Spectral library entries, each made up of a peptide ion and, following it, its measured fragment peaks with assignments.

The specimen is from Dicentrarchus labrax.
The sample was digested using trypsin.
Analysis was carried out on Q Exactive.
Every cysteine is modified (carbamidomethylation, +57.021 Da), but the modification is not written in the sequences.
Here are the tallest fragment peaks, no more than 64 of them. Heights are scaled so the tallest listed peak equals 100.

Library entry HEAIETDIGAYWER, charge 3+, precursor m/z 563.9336
120.081 : 11%
129.066 : 2% internal GA
129.102 : 8%
130.065 : 2%
130.086 : 3%
136.076 : 37% Y immonium
147.113 : 6%
158.092 : 3% y1-NH3
159.092 : 14% W immonium
171.113 : 3% internal IG
172.115 : 4%
173.128 : 3%
175.119 : 27% y1
183.113 : 2%
191.081 : 3%
195.077 : 4%
199.071 : 3% internal TD-H2O
201.123 : 9%
207.113 : 5%
213.087 : 3%
217.082 : 7% internal TD
217.137 : 8%
227.102 : 5%
239.114 : 5% a2
246.181 : 5%
249.098 : 6% b2-H2O
251.102 : 7%
267.109 : 28% b2
269.125 : 2%
287.135 : 4% y2-NH3
292.129 : 4% internal GAY
304.162 : 8% y2
316.129 : 3% internal WE
320.135 : 13% b3-H2O
326.171 : 3%
327.154 : 4% y4++
332.158 : 4% b6-H2O++
338.146 : 16% b3
350.149 : 3% internal YW
394.124 : 4%
423.235 : 5% a4
451.230 : 27% b4
456.187 : 2%
472.277 : 8%
473.214 : 5% y3-NH3
490.241 : 30% y3
559.304 : 3%
580.272 : 21% b5
623.299 : 4%
636.276 : 4% y4-NH3
653.303 : 32% y4
656.370 : 5%
663.309 : 8% b6-H2O
672.388 : 2%
681.319 : 5% b6
724.340 : 16% y5
778.335 : 10% b7-H2O
781.362 : 100% y6
787.412 : 4%
796.346 : 60% b7
851.407 : 3%
894.446 : 11% y7
966.453 : 4% b9
1009.476 : 3% y8
Confidence in the match: 99%

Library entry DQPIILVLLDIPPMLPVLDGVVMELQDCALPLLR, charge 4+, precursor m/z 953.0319
261.091 : 7% internal ME
288.203 : 5% y2
310.213 : 4% internal LPV
324.228 : 13% internal PII
326.154 : 9% internal PPM
326.244 : 5% internal ILV
341.145 : 4% b3
342.202 : 9% internal LLD
357.177 : 4% internal LQD
360.159 : 4% internal VME
411.242 : 7%
425.239 : 8% internal PVLD
437.312 : 12% internal PIIL
439.237 : 22% internal IPPM
441.270 : 4% internal VLLD
454.230 : 11% b4
481.312 : 6% y4-NH3
498.340 : 100% y4
510.282 : 3%
536.381 : 14% internal PIILV
553.334 : 4%
554.357 : 6%
559.817 : 4%
567.314 : 13% b5
581.330 : 7% internal PVLDGV
611.424 : 16% y5
635.358 : 9% internal PPMLPV
649.466 : 11% internal PIILVL
667.437 : 5%
680.398 : 24% b6
682.460 : 9% y6
748.447 : 4%
762.547 : 4%
764.498 : 3%
779.466 : 25% b7
811.437 : 3%
842.491 : 18% y7
863.470 : 11%
877.576 : 17%
892.550 : 22% b8
920.489 : 7%
940.479 : 4%
957.519 : 24% y8
990.661 : 5%
991.564 : 3%
1005.635 : 9% b9
1019.560 : 20%
1068.552 : 4% y9-NH3
1085.578 : 22% y9
1118.629 : 21%
1120.652 : 8% b10
1198.662 : 13% y10
1249.662 : 4%
1288.687 : 14% y23++
1327.706 : 9% y11
1378.713 : 6%
1458.746 : 12% y12
1491.796 : 3%
1557.814 : 9% y13
1713.907 : 4% y15
1714.905 : 7% y15 M+1
1828.935 : 3% y16
1943.022 : 3%
2138.133 : 7% y19
Confidence in the match: 99%

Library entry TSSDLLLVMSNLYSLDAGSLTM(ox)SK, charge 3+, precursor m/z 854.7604
199.181 : 16% internal LL-CO
200.139 : 14%
201.123 : 22% internal SL
202.082 : 22% internal SN
213.159 : 16% internal LV
215.139 : 11% internal LT
227.175 : 27% internal LL
229.118 : 17% internal DL
234.145 : 33% y2
258.109 : 12% b3-H2O
270.145 : 12%
315.112 : 12% internal MSN-H2O
315.166 : 19% internal SNL
316.151 : 27% internal SDL
317.181 : 12% y3-CH4SO
326.244 : 11% internal LLV
333.122 : 26% internal MSN
373.171 : 11%
381.180 : 43% y3
391.145 : 25% b4
403.181 : 12% internal SSDL
418.229 : 20% y4-CH4SO
429.235 : 16% internal SDLL
446.207 : 18% internal MSNL
459.208 : 11%
468.209 : 12%
476.234 : 11% a5
482.227 : 62% y4
486.220 : 29% b5-H2O
498.255 : 12%
504.229 : 31% b5
516.267 : 16%
531.314 : 12% y5-CH4SO
572.293 : 18%
581.292 : 21%
595.311 : 32% y5
599.303 : 44% b6-H2O
617.313 : 52% b6
629.348 : 15%
657.357 : 11%
675.365 : 53% y7-CH4SO
682.346 : 28% y6
694.375 : 11%
712.387 : 26% b7-H2O
716.383 : 18%
721.353 : 11% y7-H2O
730.396 : 44% b7
739.365 : 100% y7
746.404 : 36% y8-CH4SO
810.400 : 65% y8
812.463 : 11%
829.467 : 40% b8
861.430 : 53% y9-CH4SO
925.428 : 96% y9
961.508 : 12%
974.508 : 12% y10-CH4SO
1038.510 : 26% y10
1043.527 : 15%
1061.547 : 47% y11-CH4SO
1107.534 : 14% y11-H2O
1125.544 : 80% y11
1224.616 : 29% y12-CH4SO
1274.661 : 19% b12
1288.609 : 47% y12
Confidence in the match: 99%

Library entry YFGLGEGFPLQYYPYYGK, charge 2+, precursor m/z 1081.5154
183.149 : 8% internal PL-CO
186.087 : 4%
186.124 : 5% y2-H2O
187.071 : 8% internal GE
204.134 : 18% y2
211.144 : 4% internal PL
228.134 : 4% internal GLG
233.129 : 12% internal YP-CO
244.093 : 5% internal GEG
256.093 : 4%
261.124 : 18% internal YP
261.156 : 4%
273.160 : 4%
283.144 : 34% a2
287.135 : 4%
311.139 : 24% b2
318.181 : 4% internal FGL
323.139 : 6%
339.203 : 23% internal PLQ
367.198 : 29% y3
368.161 : 46% b3
370.106 : 5%
424.187 : 15% internal YYP
425.185 : 4%
436.222 : 5%
441.144 : 10%
452.251 : 4%
453.250 : 9%
459.222 : 7%
470.207 : 4%
473.237 : 12%
474.272 : 4%
481.208 : 4% internal PYYG
502.266 : 12% internal PLQY
515.262 : 4%
530.262 : 8% y4
533.275 : 5%
543.252 : 5%
554.227 : 5%
609.303 : 5%
622.289 : 5%
627.314 : 100% y5
637.334 : 8%
649.299 : 5% b6-H2O
665.329 : 10% internal PLQYY
700.368 : 5%
706.320 : 4% b7-H2O
790.378 : 26% y6
843.402 : 4%
853.386 : 7% b8-H2O
953.440 : 14% y7
1003.555 : 3%
1088.509 : 4%
1217.655 : 4%
1291.638 : 49% y10
1332.681 : 6%
1350.619 : 4%
1438.709 : 4% y11
1445.766 : 11%
1495.727 : 9% y12
1496.730 : 10% y12 M+1
1558.853 : 5%
1559.852 : 6%
1681.792 : 8% y14
Confidence in the match: 99%

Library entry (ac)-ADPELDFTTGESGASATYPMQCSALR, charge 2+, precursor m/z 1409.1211
196.772 : 2%
198.457 : 2%
199.107 : 3% internal PE-CO
227.102 : 20% internal PE
229.118 : 2% internal LD
238.149 : 2%
265.697 : 2%
288.202 : 4% y2
307.518 : 2%
326.134 : 5% b3
340.186 : 5% internal PEL
342.129 : 11% internal DPE
357.158 : 2% internal PMQ
437.202 : 3%
446.272 : 5% y4
455.177 : 25% b4
455.213 : 40% internal DPEL
471.618 : 2%
568.262 : 15% b5
570.240 : 15%
602.281 : 4% internal PELDF
606.301 : 9% y5
683.287 : 17% b6
685.315 : 6%
734.360 : 5% y6
786.372 : 2%
830.353 : 8% b7
913.395 : 3% b8-H2O
931.401 : 5% b8
945.431 : 4% y8-NH3
962.453 : 100% y8
1014.437 : 8% b9-H2O
1071.460 : 5% b10-H2O
1108.470 : 3%
1125.518 : 24% y9
1185.164 : 3%
1226.568 : 20% y10
1297.599 : 12% y11
1384.628 : 19% y12
1442.218 : 2%
1455.667 : 4% y13
1512.689 : 15% y14
1538.786 : 2%
1599.724 : 21% y15
1728.750 : 3% y16
1785.790 : 13% y17
1886.833 : 9% y18
1987.883 : 5% y19
2086.022 : 3%
Confidence in the match: 99%

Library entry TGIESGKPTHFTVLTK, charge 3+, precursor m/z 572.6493
120.081 : 25% F immonium
129.098 : 5%
129.102 : 100% y1-H2O
130.086 : 23% y1-NH3
131.081 : 12% a2
136.076 : 10%
143.118 : 17% internal GI-CO
145.097 : 14%
147.113 : 35% y1
155.081 : 7%
159.076 : 24% b2
171.113 : 11% internal GI
173.092 : 7%
175.119 : 10%
185.129 : 8%
185.165 : 8% internal VL-CO
186.087 : 6%
186.124 : 22% internal GK
199.181 : 8%
201.123 : 5% internal TV
213.160 : 5% internal VL
215.138 : 7% internal LT
225.099 : 6%
227.138 : 5%
227.176 : 6%
243.134 : 9% internal IE
244.166 : 11% a3
248.160 : 16% y2
254.114 : 9%
272.160 : 6% b3
273.156 : 8% internal SGK
297.155 : 9%
312.178 : 7%
325.151 : 9%
332.193 : 6%
361.245 : 9% y3
366.177 : 10%
460.312 : 5% y4
487.323 : 6%
521.729 : 5%
522.799 : 7%
561.362 : 10% y5
584.283 : 6% internal PTHFT
585.275 : 6%
619.306 : 7%
658.371 : 23% y12++
665.340 : 6%
685.829 : 5%
688.848 : 7%
708.427 : 10% y6
713.887 : 7% y13-H2O++
714.390 : 9% y13-H2O++ M+1
722.895 : 24% y13++
774.370 : 8%
775.376 : 8%
787.073 : 6%
845.487 : 6% y7
873.412 : 6%
883.395 : 5%
916.433 : 5%
1018.550 : 6%
1043.588 : 47% y9
1137.674 : 7%
1219.583 : 6%
Confidence in the match: 99%